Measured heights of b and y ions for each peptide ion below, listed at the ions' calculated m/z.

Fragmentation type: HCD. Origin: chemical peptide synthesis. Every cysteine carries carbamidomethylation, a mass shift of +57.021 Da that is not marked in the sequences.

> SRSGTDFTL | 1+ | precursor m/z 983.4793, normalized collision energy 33
244.140 <9> <b2>,
331.172 <4> <b3>,
604.269 <100> <b6>,
852.385 <6> <b8>

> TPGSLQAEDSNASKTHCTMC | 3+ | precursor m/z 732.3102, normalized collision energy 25
179.048 <100> <y1>,
199.108 <39> <b2>,
256.129 <33> <b3>,
310.089 <39> <y2>,
343.161 <34> <b4>,
456.245 <18> <b5>,
548.223 <13> <y9(2+)>,
584.304 <17> <b6>,
648.760 <34> <y11(2+)>,
806.313 <35> <y14(2+)>,
870.343 <30> <y15(2+)>,
943.421 <28> <b18(2+)>,
970.401 <24> <y17(2+)>,
998.911 <63> <y18(2+)>,
1008.941 <46> <b19(2+)>,
1024.401 <29> <y8>,
1095.438 <18> <y9>

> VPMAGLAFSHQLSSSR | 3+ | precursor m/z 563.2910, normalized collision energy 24
175.119 <1> <y1>,
197.128 <19> <b2>,
328.169 <6> <b3>,
399.206 <9> <b4>,
407.712 <5> <y7(2+)>,
436.215 <8> <y4>,
451.228 <4> <y8(2+)>,
506.258 <7> <b10(2+)>,
524.762 <10> <y9(2+)>,
549.299 <14> <y5>,
560.281 <19> <y10(2+)>,
569.312 <2> <b6>,
570.287 <9> <b11(2+)>,
616.823 <7> <y11(2+)>,
626.829 <2> <b12(2+)>,
645.333 <73> <y12(2+)>,
677.358 <12> <y6>,
680.852 <82> <y13(2+)>,
746.372 <100> <y14(2+)>,
794.899 <45> <y15(2+)>,
814.417 <2> <y7>,
901.449 <6> <y8>,
1048.517 <2> <y9>

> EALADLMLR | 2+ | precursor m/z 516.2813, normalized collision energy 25
175.119 <9> <y1>,
201.087 <26> <b2>,
288.203 <16> <y2>,
314.171 <10> <b3>,
359.699 <3> <y6(2+)>,
385.208 <2> <b4>,
416.241 <16> <y7(2+)>,
419.243 <31> <y3>,
451.760 <1> <y8(2+)>,
500.235 <2> <b5>,
532.328 <40> <y4>,
613.319 <1> <b6>,
647.354 <100> <y5>,
718.392 <90> <y6>,
831.476 <35> <y7>,
902.513 <2> <y8>

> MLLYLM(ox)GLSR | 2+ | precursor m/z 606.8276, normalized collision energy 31
175.119 <15> <y1>,
245.132 <100> <b2>,
262.151 <7> <y2>,
346.692 <8> <y6(2+)>,
358.216 <28> <b3>,
375.235 <2> <y3>,
428.223 <11> <y7(2+)>,
432.257 <18> <y4>,
484.765 <9> <y8(2+)>,
521.279 <6> <b4>,
579.292 <30> <y5>,
692.376 <52> <y6>,
855.439 <77> <y7>,
968.523 <69> <y8>,
1081.607 <9> <y9>